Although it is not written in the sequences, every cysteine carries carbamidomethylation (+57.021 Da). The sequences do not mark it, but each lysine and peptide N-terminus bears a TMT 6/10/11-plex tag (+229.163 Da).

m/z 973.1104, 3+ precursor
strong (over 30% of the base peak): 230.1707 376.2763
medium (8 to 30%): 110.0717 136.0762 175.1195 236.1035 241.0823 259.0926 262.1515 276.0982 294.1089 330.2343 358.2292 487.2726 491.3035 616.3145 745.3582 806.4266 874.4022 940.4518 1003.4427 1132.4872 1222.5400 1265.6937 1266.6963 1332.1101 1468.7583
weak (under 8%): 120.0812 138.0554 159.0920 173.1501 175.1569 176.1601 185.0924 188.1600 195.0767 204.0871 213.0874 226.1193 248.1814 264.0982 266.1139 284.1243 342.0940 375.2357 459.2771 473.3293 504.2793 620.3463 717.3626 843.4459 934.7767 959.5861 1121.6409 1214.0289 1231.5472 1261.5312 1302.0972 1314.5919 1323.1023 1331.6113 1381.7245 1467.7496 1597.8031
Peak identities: 376.2763 [y1], 491.3035 [y2], 620.3463 [y3], 806.4266 [y4], 358.2292 [b1], 487.2726 [b2], 616.3145 [b3], 745.3582 [b4], 874.4022 [b5], 1003.4427 [b6], 1132.4872 [b7], 1261.5312 [b8], 1222.5400 [b17-H3PO4^2+], 330.2343 [a1], 459.2771 [a2], 717.3626 [a4], 940.4518 [parent-H3PO4^3+], 159.0920 [imm. W], 230.1707 [tag ion]
ID: QEEEEEEEERLS[Phospho]REWEDK, near certain
Modified residues: phosphorylation on S12 | Elemental formula: C113[13C]8H188N29[15N]2O50P | Precursor error: +0.9 ppm | Bond coverage: 12 of 17 | Organism: Mus musculus | Precursor neutral mass: 2916.309 Da | Residues the ladder does not order: E9-E14

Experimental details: Taxon: Mus musculus. Experimental condition: strain: C57BL/6J; material: pancreatic islets.